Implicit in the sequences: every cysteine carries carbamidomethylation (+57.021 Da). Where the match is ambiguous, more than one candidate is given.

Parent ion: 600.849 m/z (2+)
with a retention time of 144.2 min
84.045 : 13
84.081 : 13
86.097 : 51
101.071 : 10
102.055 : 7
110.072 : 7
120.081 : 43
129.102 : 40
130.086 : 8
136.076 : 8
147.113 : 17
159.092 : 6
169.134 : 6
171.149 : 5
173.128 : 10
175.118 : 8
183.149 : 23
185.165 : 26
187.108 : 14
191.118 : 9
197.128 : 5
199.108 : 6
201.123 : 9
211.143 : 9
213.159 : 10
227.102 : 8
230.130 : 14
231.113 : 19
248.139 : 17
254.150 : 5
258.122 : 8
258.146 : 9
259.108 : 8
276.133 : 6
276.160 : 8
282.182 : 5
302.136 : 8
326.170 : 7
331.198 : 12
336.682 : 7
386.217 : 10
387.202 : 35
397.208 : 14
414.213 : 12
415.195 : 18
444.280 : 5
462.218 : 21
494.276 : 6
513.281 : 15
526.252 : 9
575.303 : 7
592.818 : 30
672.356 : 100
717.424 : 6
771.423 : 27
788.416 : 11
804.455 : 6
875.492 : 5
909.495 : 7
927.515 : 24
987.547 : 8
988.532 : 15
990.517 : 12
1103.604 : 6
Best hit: VLSITQDLPSK
Chance of being right: 90%
Mods: none
Formula: C53H93N13O18
Matched intensity: 26%
Cleavages seen: 5 of 10
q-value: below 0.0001
From protein: Desmoglein-2.1 (dsg2.1, H2EQR6)
Order not fixed by the main ion series: V1-L2, S3-I4, T5-D7, P9-S10
Matched peaks:
84.045 : 13 (Imm-Q-NH3)
84.081 : 13 (Imm-K-NH3)
86.097 : 51 (Imm-L/I)
101.071 : 10 (Imm-Q)
102.055 : 7 (?)
110.072 : 7 (?)
120.081 : 43 (?)
129.102 : 40 (y1-H2O)
130.086 : 8 (y1-NH3)
136.076 : 8 (?)
147.113 : 17 (y1)
159.092 : 6 (?)
169.134 : 6 (?)
171.149 : 5 (?)
173.128 : 10 (?)
175.118 : 8 (?)
183.149 : 23 (?)
185.165 : 26 (a2)
187.108 : 14 (?)
191.118 : 9 (?)
197.128 : 5 (?)
199.108 : 6 (?)
201.123 : 9 (?)
211.143 : 9 (?)
213.159 : 10 (b2)
227.102 : 8 (?)
230.130 : 14 (?)
231.113 : 19 (?)
248.139 : 17 (?)
254.150 : 5 (?)
258.122 : 8 (?)
258.146 : 9 (?)
259.108 : 8 (?)
276.133 : 6 (?)
276.160 : 8 (?)
282.182 : 5 (b3-H2O)
302.136 : 8 (?)
326.170 : 7 (?)
331.198 : 12 (y3)
336.682 : 7 (?)
386.217 : 10 (?)
387.202 : 35 (?)
397.208 : 14 (?)
414.213 : 12 (?)
415.195 : 18 (?)
444.280 : 5 (y4)
462.218 : 21 (?)
494.276 : 6 (?)
513.281 : 15 (?)
526.252 : 9 (?)
575.303 : 7 (?)
592.818 : 30 (?)
672.356 : 100 (?)
717.424 : 6 (?)
771.423 : 27 (?)
788.416 : 11 (y7)
804.455 : 6 (?)
875.492 : 5 (?)
909.495 : 7 (?)
927.515 : 24 (?)
987.547 : 8 (?)
988.532 : 15 (y9)
990.517 : 12 (?)
1103.604 : 6 (?)
Probable co-eluting peptide: QFGVVPIGEEK, charge 2, m/z 601.82; its peaks: b2 at 276.133 | y4 at 462.218 | y5 at 575.303 | y6 at 672.356 | y7 at 771.423 | y9 at 927.515

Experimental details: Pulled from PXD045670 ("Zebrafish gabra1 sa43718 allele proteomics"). In terms of species, the sample is from Danio rerio. The sample: material: whole brain homogenate. Cleavage enzyme: trypsin. The peptides were measured on Q Exactive.